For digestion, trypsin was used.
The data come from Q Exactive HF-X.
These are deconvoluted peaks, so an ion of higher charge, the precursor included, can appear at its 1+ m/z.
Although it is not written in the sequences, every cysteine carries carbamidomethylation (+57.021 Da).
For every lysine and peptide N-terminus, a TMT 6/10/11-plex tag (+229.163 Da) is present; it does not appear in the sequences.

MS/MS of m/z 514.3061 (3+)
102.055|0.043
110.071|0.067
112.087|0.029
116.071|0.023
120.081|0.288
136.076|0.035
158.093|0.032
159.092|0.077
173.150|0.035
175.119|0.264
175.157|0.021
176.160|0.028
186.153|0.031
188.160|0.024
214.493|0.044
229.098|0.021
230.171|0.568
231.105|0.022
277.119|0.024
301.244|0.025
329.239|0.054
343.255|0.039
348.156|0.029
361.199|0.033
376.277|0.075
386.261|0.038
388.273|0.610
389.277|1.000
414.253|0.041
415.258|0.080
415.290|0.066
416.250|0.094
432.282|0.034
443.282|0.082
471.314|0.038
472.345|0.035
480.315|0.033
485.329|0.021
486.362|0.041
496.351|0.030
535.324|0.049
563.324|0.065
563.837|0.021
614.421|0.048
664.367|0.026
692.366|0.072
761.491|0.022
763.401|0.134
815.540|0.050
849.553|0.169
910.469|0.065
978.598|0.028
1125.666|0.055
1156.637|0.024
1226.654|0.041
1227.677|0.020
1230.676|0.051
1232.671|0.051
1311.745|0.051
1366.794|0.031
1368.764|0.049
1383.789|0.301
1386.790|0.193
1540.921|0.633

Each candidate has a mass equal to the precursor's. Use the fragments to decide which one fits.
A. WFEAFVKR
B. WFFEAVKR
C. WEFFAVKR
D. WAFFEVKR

Choose A, WFEAFVKR.

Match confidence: secure, 99%
Peak annotations: 102.055 [E immonium], 112.087 [R-NH3 immonium], 120.081 [F immonium], 158.093 [y1-NH3], 159.092 [W immonium], 175.119 [y1], 230.171 [tag ion], 348.156 [int. FEA], 416.250 [b1], 535.324 [a2], 563.324 [b2], 614.421 [y3-NH3], 664.367 [a3], 692.366 [b3], 761.491 [y4-NH3], 763.401 [b4], 849.553 [y5], 910.469 [b5], 978.598 [y6], 1125.666 [y7], 1366.794 [b7]